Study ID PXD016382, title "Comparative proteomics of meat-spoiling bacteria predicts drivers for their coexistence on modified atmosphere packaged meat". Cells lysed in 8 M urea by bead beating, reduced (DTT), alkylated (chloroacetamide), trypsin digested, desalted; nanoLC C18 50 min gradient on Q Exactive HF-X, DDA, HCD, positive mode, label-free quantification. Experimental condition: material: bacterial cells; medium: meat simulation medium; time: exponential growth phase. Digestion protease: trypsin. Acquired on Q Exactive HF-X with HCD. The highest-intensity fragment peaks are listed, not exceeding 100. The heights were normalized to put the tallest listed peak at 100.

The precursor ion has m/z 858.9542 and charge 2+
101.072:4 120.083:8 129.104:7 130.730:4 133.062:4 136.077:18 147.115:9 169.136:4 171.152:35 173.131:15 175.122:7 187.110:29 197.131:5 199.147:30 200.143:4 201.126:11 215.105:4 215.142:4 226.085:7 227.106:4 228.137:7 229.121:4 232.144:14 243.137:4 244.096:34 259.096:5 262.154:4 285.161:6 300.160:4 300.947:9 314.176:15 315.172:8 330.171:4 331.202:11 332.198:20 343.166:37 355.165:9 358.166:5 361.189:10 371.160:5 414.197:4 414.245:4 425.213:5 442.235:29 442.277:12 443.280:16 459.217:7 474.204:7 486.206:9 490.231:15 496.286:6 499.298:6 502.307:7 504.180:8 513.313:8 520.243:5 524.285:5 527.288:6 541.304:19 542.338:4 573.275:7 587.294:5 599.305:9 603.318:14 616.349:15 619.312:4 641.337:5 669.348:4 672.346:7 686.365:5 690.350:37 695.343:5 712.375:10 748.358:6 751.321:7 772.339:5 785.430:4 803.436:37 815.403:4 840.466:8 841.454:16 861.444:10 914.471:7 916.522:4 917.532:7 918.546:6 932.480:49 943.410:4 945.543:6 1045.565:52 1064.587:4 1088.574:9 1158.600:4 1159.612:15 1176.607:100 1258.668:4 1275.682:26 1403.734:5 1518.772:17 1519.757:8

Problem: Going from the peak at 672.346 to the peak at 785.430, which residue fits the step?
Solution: The gap comes to 113.084. The residue that fits is leucine or isoleucine (L/I), residue mass 113.084.

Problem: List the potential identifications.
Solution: VVDQVMLELSIEEGR
Assignment confidence: almost certain

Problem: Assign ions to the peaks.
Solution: 1176.607 is y(10), 1045.565 is y(9), 932.480 is y(8), 690.350 is y(6), 803.436 is y(7), 343.166 is int(VDQ), 171.152 is a(2), 244.096 is int(DQ), 199.147 is b(2), 187.110 is int(VD-CO), 442.235 is b(4), 1275.682 is y(11), 541.304 is b(5), 1518.772 is y(13), 490.231 is y(4), 173.131 is int(LS-CO), 314.176 is b(3), 232.144 is y(2), 603.318 is y(5), 201.126 is int(LS), 361.189 is y(3), 513.313 is a(5), 175.122 is y(1), 914.471 is b(8), 459.217 is int(SIEE), 672.346 is b(6), 474.204 is int(DQVM), 228.137 is int(QV), 1403.734 is y(12), 259.096 is int(EE), 425.213 is b(4)-NH3, 200.143 is int(QV-CO), 101.072 is Imm-Q, 243.137 is int(LE), 330.171 is int(ELS), 1158.600 is y(10)-H2O, 785.430 is b(7), 215.105 is int(VD), 215.142 is int(LE-CO)

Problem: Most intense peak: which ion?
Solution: For m/z 1176.607, the assignment is y(10): the last 10 residues (MLELSIEEGR), charge 1+.

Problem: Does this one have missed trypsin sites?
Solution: Zero missed sites.

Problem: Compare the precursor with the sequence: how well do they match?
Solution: The error is +10.2 ppm, given a calculated m/z of 858.9455.

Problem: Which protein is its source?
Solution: Alpha-glycerophosphate oxidase (RAK27_15370, A0AAW9JXK7, Carnobacterium maltaromaticum), residues 388 to 402.